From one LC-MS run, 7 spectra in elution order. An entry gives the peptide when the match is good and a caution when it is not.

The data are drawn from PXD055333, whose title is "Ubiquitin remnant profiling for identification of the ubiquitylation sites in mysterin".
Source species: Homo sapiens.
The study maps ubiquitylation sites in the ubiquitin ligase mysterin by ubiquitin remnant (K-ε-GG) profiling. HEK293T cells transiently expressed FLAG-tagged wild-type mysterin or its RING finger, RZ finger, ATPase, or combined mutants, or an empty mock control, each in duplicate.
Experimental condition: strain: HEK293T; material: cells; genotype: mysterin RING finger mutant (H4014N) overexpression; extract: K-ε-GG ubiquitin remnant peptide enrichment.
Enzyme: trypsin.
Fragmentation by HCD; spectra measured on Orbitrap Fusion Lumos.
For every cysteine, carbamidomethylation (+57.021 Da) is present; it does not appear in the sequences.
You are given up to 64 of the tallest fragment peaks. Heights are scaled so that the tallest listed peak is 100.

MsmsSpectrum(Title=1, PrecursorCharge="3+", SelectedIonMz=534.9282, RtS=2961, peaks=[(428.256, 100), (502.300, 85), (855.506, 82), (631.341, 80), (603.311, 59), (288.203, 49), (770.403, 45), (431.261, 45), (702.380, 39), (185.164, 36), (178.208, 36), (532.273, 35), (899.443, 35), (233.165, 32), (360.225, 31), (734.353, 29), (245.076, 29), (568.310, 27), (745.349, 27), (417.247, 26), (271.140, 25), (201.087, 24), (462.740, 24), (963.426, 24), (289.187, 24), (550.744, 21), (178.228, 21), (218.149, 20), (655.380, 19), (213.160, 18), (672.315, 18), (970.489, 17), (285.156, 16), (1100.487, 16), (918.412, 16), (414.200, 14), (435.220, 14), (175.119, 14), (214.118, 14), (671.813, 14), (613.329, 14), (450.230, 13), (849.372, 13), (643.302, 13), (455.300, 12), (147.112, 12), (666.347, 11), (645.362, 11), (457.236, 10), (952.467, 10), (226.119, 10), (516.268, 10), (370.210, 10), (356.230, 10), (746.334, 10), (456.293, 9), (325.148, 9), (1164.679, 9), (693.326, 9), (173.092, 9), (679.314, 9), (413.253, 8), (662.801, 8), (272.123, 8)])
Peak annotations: y1 at 175.119, y3 at 417.247, y4 at 532.273, y5 at 603.311, y6 at 734.353, y7 at 849.372, y8 at 963.426, y9 at 1100.487, y9++ at 550.744, y10++ at 671.813, y11++ at 745.349, b6++ at 435.220, y10-H2O++ at 662.801, a2 at 233.165, y10++ M+1 at 672.315
Top candidate: LFK[GG]HNDMADLER
Est. probability: 99%
Share of listed intensity explained: 23%; Protein: Serine palmitoyltransferase 1 (SPTLC1, O15269); Taxon: Homo sapiens

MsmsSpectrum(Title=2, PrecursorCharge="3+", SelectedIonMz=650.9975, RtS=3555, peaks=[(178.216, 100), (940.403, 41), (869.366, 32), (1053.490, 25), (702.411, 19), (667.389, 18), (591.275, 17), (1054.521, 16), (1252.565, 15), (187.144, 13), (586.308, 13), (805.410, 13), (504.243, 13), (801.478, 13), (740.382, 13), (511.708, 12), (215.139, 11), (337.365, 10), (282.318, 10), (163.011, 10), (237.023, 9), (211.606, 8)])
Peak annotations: y4 at 504.243, y5 at 591.275, y7 at 869.366, y8 at 940.403, y9 at 1053.490, b2 at 215.139, a2 at 187.144
Top candidate: ITELK[GG]AQLADYSDQNK
Est. probability: 90%
Share of listed intensity explained: 35%; Protein: Syntaxin-binding protein 4 (STXBP4, Q6ZWJ1); Taxon: Homo sapiens

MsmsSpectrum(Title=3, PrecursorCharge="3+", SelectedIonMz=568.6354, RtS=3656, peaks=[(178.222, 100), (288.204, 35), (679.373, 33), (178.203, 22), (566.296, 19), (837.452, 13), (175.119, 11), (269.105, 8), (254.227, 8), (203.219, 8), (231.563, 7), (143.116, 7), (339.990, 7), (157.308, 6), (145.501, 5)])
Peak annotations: y1 at 175.119, y2 at 288.204, y4 at 566.296, y5 at 679.373, b2 at 269.105
Top candidate: HMGVLGTSK[GG]LYDIR
Est. probability: 90%
Share of listed intensity explained: 37%; Protein: Phosphorylase b kinase regulatory subunit alpha, skeletal muscle isoform (PHKA1, P46020); Taxon: Homo sapiens

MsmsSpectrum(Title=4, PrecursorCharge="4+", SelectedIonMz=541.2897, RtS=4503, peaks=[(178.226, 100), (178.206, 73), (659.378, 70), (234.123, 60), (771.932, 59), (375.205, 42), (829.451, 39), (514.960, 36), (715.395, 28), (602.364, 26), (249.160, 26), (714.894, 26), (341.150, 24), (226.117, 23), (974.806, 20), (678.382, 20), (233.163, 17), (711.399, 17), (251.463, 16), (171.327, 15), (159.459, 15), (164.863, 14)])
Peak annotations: y5 at 678.382, y9++ at 602.364, y10++ at 659.378, y12++ at 771.932, y12+++ at 514.960, b3 at 375.205, y11-NH3++ at 714.894, a2 at 234.123, y11-NH3++ M+1 at 715.395
Top candidate: NFLMNPQNGLK[GG]IRPFMK
Est. probability: 85%
Share of listed intensity explained: 48%; Protein: Ubiquitin-like domain-containing CTD phosphatase 1 (UBLCP1, Q8WVY7); Taxon: Homo sapiens

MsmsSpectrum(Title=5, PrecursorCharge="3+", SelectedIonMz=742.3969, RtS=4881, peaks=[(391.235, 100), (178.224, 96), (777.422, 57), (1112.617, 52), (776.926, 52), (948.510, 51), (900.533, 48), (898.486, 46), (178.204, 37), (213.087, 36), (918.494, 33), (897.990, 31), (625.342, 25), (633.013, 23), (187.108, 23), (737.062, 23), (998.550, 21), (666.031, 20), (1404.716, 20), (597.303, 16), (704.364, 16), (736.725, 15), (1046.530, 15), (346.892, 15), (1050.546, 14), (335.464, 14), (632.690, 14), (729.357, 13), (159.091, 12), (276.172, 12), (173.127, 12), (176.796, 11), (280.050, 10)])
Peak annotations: y3 at 391.235, y7 at 900.533, y9 at 1112.617, y10++ at 625.342, y13++ at 776.926, y14++ at 897.990, y15++ at 948.510, y2-H2O at 276.172, b2-H2O at 213.087, b10-NH3++ at 597.303, precursor-NH3+++ at 736.725, imm W at 159.091, precursor-NH3+++ M+1 at 737.062, y13++ M+1 at 777.422, y14++ M+1 at 898.486
Top candidate: ETVTK[GG]GFVHPDPLWIPFK
Est. probability: 90%
Share of listed intensity explained: 59%; Protein: Condensin complex subunit 1 (NCAPD2, Q15021); Taxon: Homo sapiens

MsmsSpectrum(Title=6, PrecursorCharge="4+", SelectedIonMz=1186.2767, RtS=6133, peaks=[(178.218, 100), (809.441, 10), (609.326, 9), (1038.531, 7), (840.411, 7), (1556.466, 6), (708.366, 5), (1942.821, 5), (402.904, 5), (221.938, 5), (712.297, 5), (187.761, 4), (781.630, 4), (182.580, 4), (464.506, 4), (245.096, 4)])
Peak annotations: y5 at 609.326, y7 at 809.441, y9 at 1038.531, b7 at 840.411, y32-H2O++ at 1942.821
Top candidate: VTDPQGK[GG]SDIPMDLFDFYEQMDKDEEEEEETQTVSFEVK
Est. probability: 45%
Competing matches: VTDPQGKSDIPMDLFDFYEQMDK[GG]DEEEEEETQTVSFEVK (confidence 10%)

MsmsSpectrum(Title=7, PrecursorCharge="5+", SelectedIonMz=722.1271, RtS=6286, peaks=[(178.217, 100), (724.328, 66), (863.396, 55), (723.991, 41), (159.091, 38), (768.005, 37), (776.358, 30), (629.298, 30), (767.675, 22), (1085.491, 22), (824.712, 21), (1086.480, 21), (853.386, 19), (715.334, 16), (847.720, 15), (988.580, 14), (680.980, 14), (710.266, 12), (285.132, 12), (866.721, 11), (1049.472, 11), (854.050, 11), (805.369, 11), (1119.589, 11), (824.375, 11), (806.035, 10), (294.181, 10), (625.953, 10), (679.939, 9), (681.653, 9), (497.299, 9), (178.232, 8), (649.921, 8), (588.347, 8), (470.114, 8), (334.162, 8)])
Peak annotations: y2 at 294.181, y5 at 629.298, y6 at 776.358, y7 at 863.396, y8 at 1049.472, b6 at 710.266, b17+++ at 680.980, b18++ at 1085.491, b18+++ at 723.991, b19+++ at 767.675, b20+++ at 805.369, b21+++ at 824.375, b22+++ at 853.386, imm W at 159.091, b18+++ M+1 at 724.328, b19+++ M+1 at 768.005, b21+++ M+1 at 824.712
Top candidate: HNDLDDVGKDVYHHTFFEMLGSWSFGDYFK
Est. probability: 90%
Share of listed intensity explained: 60%; Protein: Alanine--tRNA ligase, cytoplasmic (AARS1, P49588); Taxon: Homo sapiens